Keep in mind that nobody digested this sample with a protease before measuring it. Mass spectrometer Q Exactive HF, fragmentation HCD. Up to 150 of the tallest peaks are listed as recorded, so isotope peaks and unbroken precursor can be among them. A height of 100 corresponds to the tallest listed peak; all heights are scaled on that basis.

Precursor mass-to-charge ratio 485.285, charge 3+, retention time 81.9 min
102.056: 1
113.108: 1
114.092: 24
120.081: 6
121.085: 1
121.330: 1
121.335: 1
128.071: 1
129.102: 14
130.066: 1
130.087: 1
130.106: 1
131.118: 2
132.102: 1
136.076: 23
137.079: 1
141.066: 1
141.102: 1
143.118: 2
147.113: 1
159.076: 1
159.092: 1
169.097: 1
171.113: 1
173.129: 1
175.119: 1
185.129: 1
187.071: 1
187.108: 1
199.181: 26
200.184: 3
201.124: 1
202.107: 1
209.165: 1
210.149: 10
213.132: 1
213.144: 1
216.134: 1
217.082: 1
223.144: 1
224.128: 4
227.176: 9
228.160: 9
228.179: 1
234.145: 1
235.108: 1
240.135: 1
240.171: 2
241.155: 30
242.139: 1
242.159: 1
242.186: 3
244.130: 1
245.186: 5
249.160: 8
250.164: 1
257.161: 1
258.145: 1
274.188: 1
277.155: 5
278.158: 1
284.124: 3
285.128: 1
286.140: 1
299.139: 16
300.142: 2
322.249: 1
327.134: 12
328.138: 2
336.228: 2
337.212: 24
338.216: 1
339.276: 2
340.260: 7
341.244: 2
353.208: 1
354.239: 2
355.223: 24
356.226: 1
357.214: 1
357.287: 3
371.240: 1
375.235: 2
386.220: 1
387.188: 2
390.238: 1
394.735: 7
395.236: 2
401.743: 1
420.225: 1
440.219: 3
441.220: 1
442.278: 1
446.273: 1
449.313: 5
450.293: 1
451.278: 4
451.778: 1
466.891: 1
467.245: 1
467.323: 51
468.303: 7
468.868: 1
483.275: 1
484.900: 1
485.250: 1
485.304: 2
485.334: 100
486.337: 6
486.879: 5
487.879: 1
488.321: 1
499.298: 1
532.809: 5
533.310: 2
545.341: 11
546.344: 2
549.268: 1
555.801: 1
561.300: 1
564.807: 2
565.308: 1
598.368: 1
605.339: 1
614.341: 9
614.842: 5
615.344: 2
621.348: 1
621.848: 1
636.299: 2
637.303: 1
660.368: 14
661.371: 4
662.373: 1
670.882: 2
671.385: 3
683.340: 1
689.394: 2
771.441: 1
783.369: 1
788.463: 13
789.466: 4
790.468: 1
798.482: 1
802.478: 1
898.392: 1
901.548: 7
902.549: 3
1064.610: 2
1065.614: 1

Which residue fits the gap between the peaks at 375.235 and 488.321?
A residue mass of 113.084, that of leucine or isoleucine (L/I), matches the observed gap of 113.086.

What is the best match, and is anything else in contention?
LLYYIKDGITRV
How sure: highly likely
Other possibilities: -

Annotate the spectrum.
immonium Y: 136.076
immonium Y 13C: 137.079
a2: 199.181
a2 13C: 200.184
b2-H2O: 209.165
b2: 227.176
b2 13C: 228.179
y2-NH3: 257.161
y2: 274.188
int. DGI: 286.140
int. IKD: 357.214
int. ITR: 371.240
y3: 375.235
y7-NH3^2+: 386.220
int. DGIT: 387.188
b3: 390.238
y7^2+: 394.735
y7^2+ 13C: 395.236
int. LYY: 440.219
int. LYY 13C: 441.220
y8^2+: 451.278
y8^2+ 13C: 451.778
y4: 488.321
y9^2+: 532.809
y9^2+ 13C: 533.310
y5: 545.341
y5 13C: 546.344
y10-H2O^2+: 605.339
y10^2+: 614.341
y10^2+ 13C: 614.842
y10^2+ 13C2: 615.344
y6: 660.368
y6 13C: 661.371
y6 13C2: 662.373
y11^2+: 670.882
y11^2+ 13C: 671.385
y7-NH3: 771.441
y7: 788.463
y7 13C: 789.466
y7 13C2: 790.468
y8: 901.548
y8 13C: 902.549
y9: 1064.610
y9 13C: 1065.614

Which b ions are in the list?
b2 and b3.

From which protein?
Kinesin-like protein KIF1A (KIF1A, Q12756), residues 507 to 518 (other genes whose proteins hold it: 1).